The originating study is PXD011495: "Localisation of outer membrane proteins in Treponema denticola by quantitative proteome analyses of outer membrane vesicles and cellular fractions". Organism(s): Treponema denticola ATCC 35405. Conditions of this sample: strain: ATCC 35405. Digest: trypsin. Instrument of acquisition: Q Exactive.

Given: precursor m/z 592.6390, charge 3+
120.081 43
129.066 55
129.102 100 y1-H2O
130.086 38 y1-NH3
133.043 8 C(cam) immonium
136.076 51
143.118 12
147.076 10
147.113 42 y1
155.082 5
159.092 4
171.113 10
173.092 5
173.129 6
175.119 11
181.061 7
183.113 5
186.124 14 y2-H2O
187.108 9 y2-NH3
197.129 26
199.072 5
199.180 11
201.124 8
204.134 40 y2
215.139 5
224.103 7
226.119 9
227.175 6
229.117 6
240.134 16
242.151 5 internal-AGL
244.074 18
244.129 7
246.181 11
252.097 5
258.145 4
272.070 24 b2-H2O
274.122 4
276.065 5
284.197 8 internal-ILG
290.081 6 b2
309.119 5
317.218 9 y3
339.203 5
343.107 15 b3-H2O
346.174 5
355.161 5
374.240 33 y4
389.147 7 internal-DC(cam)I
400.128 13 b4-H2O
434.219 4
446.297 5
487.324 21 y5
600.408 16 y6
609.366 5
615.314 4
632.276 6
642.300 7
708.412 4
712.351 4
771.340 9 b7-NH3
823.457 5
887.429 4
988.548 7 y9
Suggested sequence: EC(cam)AGLEKDC(cam)IILGLGK
Probability correct: 0.99
Mods: carbamidomethylation on C2 and carbamidomethylation on C9
Chemical formula: C75H130N20O25S2
Intensity explained: 49%
Bonds covered: 8 of 15
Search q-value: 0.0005
Observed mass: 1774.895 Da
Residues the ladder does not order: E1-C2, A3-K7, D8-I10